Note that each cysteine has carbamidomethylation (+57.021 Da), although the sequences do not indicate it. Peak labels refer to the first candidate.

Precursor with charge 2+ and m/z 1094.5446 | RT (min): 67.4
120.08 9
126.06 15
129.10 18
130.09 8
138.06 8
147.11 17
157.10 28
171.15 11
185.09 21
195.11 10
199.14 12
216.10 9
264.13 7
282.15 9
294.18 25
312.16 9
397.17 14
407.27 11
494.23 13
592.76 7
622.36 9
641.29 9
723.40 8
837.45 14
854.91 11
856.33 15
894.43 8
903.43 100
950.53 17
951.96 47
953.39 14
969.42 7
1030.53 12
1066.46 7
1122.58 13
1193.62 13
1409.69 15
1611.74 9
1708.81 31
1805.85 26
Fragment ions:
  120.08 immonium F
  129.10 y1-H2O
  130.09 y1-NH3
  147.11 y1
  157.10 internal SP-CO
  171.15 a2
  185.09 internal SP
  195.11 internal PP
  199.14 b2
  216.10 internal NT
  264.13 internal SPP-H2O
  282.15 internal SPP
  294.18 y2
  397.17 internal PPSD
  407.27 y3
  494.23 internal PPPSD
  622.36 y5
  723.40 y6
  837.45 y7
  854.91 y16^2
  894.43 y17-H2O^2
  903.43 y17^2
  950.53 y8
  951.96 y18^2
  1122.58 y10
  1193.62 y11
  1409.69 y13
  1611.74 y15
  1708.81 y16
  1805.85 y17
Putative IDs:
1. VVSPPPSDSEAGDINTSQLFK (confident)
PTMs: none
Formula: C95H150N24O35
Precursor mass error: +2.3 ppm
Share of listed intensity explained: 84%
Protein: DNA repair protein RadA (radA, Q73JX0)
Position in protein: 428-448
Taxon: Treponema denticola
Measured neutral mass: 2187.075 Da

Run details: Organism(s): Treponema denticola ATCC 35405. Sample details: strain: ATCC 35405. Digestion was done with trypsin. Recorded with HCD fragmentation (instrument: Q Exactive).